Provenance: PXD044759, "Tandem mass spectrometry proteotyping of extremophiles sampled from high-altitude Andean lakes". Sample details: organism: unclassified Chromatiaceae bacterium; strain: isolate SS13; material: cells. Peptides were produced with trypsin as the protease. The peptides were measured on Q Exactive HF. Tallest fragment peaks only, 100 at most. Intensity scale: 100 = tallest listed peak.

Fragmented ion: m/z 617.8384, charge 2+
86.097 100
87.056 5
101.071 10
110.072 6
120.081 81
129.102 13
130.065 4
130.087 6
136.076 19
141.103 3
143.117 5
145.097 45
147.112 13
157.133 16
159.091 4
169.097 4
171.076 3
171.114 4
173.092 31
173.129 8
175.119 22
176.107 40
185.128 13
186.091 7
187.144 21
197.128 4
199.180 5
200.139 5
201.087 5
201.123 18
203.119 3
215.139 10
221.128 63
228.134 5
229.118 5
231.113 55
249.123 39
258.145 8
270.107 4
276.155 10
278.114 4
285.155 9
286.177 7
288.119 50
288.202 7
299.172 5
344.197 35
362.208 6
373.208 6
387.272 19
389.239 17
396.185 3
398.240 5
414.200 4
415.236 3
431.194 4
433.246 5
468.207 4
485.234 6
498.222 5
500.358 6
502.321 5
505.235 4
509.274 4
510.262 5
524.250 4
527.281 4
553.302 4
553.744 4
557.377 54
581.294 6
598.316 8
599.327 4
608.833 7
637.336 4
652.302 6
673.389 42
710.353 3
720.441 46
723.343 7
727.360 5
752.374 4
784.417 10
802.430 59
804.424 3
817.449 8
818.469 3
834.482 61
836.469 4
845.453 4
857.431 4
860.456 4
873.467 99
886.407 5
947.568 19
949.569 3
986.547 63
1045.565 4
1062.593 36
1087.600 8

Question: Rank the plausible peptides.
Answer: FTLAEGNLLEK (prob. 99%)

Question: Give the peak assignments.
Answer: 147.112 is y1, 276.155 is y2, 389.239 is y3, 502.321 is y4, 673.389 is y6, 802.430 is y7, 873.467 is y8, 986.547 is y9, 1087.600 is y10, 249.123 is b2, 362.208 is b3, 433.246 is b4, 129.102 is y1-H2O, 130.087 is y1-NH3, 258.145 is y2-H2O, 784.417 is y7-H2O, 231.113 is b2-H2O, 344.197 is b3-H2O, 415.236 is b4-H2O, 221.128 is a2, 608.833 is prec-H2O^2, 157.133 is internal-LA-CO, 173.092 is internal-AE-CO, 185.128 is internal-LA, 187.144 is internal-TL-CO, 197.128 is internal-TL-H2O, 200.139 is internal-NL-CO, 201.087 is internal-AE, 215.139 is internal-TL, 228.134 is internal-NL, 285.155 is internal-GNL, 286.177 is internal-TLA, 398.240 is internal-GNLL, 414.200 is internal-EGNL, 86.097 is imm. L/I, 87.056 is imm. N, 120.081 is imm. F

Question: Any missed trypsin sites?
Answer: It has none.